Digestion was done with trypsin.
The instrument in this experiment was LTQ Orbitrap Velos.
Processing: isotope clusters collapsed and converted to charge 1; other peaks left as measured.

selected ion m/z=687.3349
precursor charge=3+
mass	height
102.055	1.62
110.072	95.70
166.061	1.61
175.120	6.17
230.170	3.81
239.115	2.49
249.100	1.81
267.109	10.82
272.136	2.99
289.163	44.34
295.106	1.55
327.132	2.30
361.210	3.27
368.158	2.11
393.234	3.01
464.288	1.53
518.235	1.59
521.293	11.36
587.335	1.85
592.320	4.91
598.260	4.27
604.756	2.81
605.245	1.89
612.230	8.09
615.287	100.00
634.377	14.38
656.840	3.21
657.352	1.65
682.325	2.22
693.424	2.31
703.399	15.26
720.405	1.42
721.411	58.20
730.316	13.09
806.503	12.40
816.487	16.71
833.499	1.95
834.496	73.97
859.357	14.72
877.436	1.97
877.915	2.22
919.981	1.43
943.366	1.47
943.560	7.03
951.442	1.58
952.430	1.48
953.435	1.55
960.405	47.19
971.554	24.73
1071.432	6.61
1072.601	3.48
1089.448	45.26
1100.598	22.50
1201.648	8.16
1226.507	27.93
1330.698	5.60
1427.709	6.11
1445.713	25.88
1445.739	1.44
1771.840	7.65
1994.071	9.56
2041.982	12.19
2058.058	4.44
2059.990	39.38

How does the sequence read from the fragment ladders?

The precursor's neutral mass is 2058.983 Da, given m/z 687.3349 and charge 3+.

Stepping through the y ions from the C-terminus, beginning from water plus a proton (19.018):
y1 175.120: +156.102 = R
y2 289.163: +114.043 = N
y4 518.235: +229.072 = a mass that would fit D + N
y5 615.287: +97.052 = P
y6 730.316: +115.029 = D
y7 859.357: +129.041 = E
y8 960.405: +101.048 = T
y9 1089.448: +129.043 = E
y10 1226.507: +137.059 = H
The gap from the last y ion to the whole peptide (MH+) is 833.48, which corresponds to an open gap

b-ion series, N-terminus onward, starting at 1.007 (a proton):
b1 393.234: +392.227 = Y with the terminal +229.16
b2 521.293: +128.059 = Q
b3 634.377: +113.084 = L/I
b4 721.411: +87.034 = S
b5 834.496: +113.085 = L/I
b6 971.554: +137.058 = H
b7 1100.598: +129.044 = E
b8 1201.648: +101.050 = T
b9 1330.698: +129.050 = E
b10 1445.713: +115.015 = D
b(n) 1771.840: +326.127 = maybe Y + Y
From the end of the b ladder to the whole peptide (MH+, less water): 270.14 = a mass that would fit N + R

Partial sequence: (tmt)-YQLSLHETEDP(229.072 Da)NR. L = Leu or Ile.

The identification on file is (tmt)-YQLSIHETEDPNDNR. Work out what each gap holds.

229.072 Da is ND, whose residues add up to 229.070.
Whole peptide: calculated 2058.981 Da, measured 2058.983.

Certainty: 0.99
Identified fragments: 102.055 (E immonium) | 110.072 (H immonium) | 175.120 (y1) | 230.170 (tag ion) | 239.115 (int HE-CO) | 249.100 (int HE-H2O) | 267.109 (int HE) | 272.136 (y2-NH3) | 289.163 (y2) | 327.132 (int DPN) | 368.158 (int HET) | 393.234 (b1) | 518.235 (y4) | 521.293 (b2) | 592.320 (b8-H2O++) | 598.260 (y5-NH3) | 604.756 (y10-H2O++) | 605.245 (y10-NH3++) | 615.287 (y5) | 634.377 (b3) | 656.840 (b9-H2O++) | 703.399 (b4-H2O) | 721.411 (b4) | 730.316 (y6) | 806.503 (a5) | 816.487 (b5-H2O) | 834.496 (b5) | 859.357 (y7) | 877.915 (b13-NH3++) | 943.560 (a6) | 960.405 (y8) | 971.554 (b6) | 1071.432 (y9-H2O) | 1072.601 (a7) | 1089.448 (y9) | 1100.598 (b7) | 1201.648 (b8) | 1226.507 (y10) | 1330.698 (b9) | 1427.709 (b10-H2O) | 1445.713 (b10) | 1771.840 (b13) | 2059.990 (precursor)